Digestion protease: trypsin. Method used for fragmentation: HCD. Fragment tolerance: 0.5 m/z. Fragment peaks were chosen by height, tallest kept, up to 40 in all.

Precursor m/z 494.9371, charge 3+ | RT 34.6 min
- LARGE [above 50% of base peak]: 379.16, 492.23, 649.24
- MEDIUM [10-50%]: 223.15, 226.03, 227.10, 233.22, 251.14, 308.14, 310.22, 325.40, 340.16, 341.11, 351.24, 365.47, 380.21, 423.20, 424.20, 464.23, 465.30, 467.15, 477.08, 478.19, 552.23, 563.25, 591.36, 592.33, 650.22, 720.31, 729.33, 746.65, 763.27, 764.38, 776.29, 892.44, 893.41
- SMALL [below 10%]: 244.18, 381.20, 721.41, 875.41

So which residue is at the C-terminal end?
The residue is lysine (K).

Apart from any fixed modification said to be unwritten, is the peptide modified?
No.

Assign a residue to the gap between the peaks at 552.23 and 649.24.
The gap comes to 97.01. The residue that fits is proline (P), residue mass 97.05.

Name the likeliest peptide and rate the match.
1. HIGAIVENPELYK (99%)

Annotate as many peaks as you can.
223.15 -> a2+ | 251.14 -> b2+ | 308.14 -> b3+ | 310.22 -> y2+ | 325.40 -> y5++ | 379.16 -> b4+ | 380.21 -> b4+ 13C | 423.20 -> y3+ | 464.23 -> a5+ | 492.23 -> b5+ | 552.23 -> y4+ | 591.36 -> b6+ | 592.33 -> b6+ 13C | 649.24 -> y5+ | 650.22 -> y5+ 13C | 720.31 -> b7+ | 763.27 -> y6+ | 875.41 -> y7-NH3+ | 892.44 -> y7+ | 893.41 -> y7+ 13C

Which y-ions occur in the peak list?
y2, y3, y4, y5, y6 and y7.

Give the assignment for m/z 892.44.
Assignment for m/z 892.44: y7+, i.e. the last 7 residues (ENPELYK), charge 1+.

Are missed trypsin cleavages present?
The peptide contains none.

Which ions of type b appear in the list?
b2, b3, b4, b5, b6 and b7.